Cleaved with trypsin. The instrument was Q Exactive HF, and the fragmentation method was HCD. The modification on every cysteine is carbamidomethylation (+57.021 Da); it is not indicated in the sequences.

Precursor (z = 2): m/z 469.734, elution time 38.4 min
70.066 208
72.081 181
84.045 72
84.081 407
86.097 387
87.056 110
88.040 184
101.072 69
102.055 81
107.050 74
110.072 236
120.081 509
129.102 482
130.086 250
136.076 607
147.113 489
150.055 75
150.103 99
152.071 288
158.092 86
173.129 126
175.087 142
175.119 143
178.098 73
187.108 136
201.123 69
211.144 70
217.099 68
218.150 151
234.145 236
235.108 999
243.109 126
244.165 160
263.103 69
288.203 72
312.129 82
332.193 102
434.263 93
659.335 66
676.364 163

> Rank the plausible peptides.
DFNQSLSK
Confidence: fairly confident

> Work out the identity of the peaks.
- imm(Q-NH3), 84.045
- imm(K-NH3), 84.081
- imm(L/I), 86.097
- imm(N), 87.056
- a1, 88.040
- imm(Q), 101.072
- imm(F), 120.081
- y1-H2O, 129.102
- y1-NH3, 130.086
- y1, 147.113
- internal SL-CO, 173.129
- internal SL, 201.123
- y2, 234.145
- a2, 235.108
- internal NQ, 243.109
- b2, 263.103
- y4, 434.263
- y6-NH3, 659.335
- y6, 676.364

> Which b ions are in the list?
b2.

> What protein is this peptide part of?
MFS domain-containing protein (mct-4, H2L0E6, Caenorhabditis elegans), residues 379 to 386.

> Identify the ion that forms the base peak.
It is a2 at m/z 235.108: the first 2 residues (DF), charge 1+, minus CO.

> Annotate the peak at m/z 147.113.
The peak at m/z 147.113 is assigned to y1, which represents the last residue (K), charge 1+.